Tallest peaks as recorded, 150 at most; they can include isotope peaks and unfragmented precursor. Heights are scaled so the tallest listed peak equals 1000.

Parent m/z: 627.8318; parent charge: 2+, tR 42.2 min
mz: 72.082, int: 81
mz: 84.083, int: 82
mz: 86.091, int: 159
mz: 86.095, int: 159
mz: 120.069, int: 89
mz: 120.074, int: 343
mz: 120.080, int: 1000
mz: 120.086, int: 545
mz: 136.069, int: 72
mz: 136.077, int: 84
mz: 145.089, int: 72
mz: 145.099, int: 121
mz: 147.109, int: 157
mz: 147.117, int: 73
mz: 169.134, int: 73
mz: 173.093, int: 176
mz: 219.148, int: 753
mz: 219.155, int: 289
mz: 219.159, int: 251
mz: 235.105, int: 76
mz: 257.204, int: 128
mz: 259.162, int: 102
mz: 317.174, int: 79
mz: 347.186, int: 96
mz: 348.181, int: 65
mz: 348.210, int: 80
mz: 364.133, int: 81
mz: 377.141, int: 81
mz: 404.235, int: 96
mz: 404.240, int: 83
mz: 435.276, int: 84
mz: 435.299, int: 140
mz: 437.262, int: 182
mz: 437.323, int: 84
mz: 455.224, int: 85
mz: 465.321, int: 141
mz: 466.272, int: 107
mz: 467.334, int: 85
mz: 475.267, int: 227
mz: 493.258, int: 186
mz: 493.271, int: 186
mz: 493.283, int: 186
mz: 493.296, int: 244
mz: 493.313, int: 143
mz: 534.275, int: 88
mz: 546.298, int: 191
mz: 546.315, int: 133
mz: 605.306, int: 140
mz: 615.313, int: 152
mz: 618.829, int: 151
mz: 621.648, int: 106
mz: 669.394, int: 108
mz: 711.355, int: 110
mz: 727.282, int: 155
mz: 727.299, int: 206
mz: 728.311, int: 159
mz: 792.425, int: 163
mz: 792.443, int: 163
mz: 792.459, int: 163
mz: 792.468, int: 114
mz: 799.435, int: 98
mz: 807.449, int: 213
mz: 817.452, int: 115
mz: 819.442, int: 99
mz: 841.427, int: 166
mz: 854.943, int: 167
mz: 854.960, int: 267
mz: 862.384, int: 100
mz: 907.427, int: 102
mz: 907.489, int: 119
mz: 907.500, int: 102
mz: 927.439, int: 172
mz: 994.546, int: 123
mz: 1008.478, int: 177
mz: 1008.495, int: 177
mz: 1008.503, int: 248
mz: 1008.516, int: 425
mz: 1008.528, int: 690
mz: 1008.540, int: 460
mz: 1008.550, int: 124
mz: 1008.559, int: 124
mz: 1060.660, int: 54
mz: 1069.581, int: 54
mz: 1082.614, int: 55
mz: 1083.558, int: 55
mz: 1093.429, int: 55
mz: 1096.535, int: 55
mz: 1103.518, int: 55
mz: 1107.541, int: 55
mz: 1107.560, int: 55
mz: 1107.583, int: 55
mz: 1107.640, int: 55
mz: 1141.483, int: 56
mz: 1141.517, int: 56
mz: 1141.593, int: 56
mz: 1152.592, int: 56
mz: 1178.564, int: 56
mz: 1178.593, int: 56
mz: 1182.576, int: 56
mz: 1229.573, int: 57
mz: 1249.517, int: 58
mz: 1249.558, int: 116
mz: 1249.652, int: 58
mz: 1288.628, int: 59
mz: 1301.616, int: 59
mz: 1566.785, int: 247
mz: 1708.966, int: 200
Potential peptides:
  FVTDFVAAWAK, probability 99%
Monoisotopic mass: 1253.6445 Da; Precursor error: +3.7 ppm; Bond coverage: 6 of 10; Protein's organism: Streptomyces globisporus; Order taken from the database: T3-D4, F5-V6, W9-K11
Annotated peaks:
immonium V: 72.082
immonium F: 120.080
a2: 219.148
y3: 404.235
y4: 475.267
y5: 546.298
precursor-H2O²⁺: 618.829
y7: 792.443
y9: 1008.516
y10: 1107.583

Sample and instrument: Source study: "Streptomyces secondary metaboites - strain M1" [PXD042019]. The sample was taken from Streptomyces globisporus. Sample conditions: strain: M1 (rhizosphere isolate); material: mycelium (intracellular proteins); time: 3 days; extract: tryptic/Lys-C peptides of TCA-precipitated protein. Proteins were proteolysed with trypsin. MS/MS acquired on TripleTOF 5600.